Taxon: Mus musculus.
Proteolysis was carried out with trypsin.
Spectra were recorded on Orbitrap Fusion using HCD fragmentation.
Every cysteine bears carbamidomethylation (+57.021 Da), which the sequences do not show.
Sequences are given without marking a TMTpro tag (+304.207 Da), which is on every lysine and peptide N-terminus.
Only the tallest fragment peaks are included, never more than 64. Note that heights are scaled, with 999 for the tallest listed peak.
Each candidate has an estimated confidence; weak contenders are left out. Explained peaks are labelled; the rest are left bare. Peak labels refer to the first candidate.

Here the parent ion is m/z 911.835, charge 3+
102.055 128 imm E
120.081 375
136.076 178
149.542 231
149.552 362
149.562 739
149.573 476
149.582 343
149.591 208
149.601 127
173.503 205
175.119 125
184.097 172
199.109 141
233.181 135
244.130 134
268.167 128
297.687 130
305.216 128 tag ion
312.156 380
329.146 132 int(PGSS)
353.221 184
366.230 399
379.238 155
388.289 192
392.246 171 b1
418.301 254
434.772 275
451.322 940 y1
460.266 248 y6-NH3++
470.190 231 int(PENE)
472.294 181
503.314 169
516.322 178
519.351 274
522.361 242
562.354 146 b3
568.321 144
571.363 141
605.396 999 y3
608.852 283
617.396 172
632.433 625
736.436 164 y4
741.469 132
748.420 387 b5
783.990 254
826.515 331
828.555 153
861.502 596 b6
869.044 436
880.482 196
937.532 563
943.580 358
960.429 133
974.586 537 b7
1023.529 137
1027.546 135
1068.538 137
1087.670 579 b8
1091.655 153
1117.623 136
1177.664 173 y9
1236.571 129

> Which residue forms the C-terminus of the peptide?
K, lysine.

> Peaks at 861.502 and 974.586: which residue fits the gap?
The gap comes to 113.084. The residue that fits is leucine or isoleucine (L/I), residue mass 113.084.

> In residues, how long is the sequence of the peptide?
A total of 21 residues.

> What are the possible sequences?
  SGLGELILPENEPGSSIMPGK (0.99)

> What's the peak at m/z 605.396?
Ion y3 is the peak at m/z 605.396: the last 3 residues (PGK), charge 1+.

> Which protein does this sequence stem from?
Fumarate hydratase, mitochondrial (Fh, P97807), residues 348 to 368.

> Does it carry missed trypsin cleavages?
No missed sites.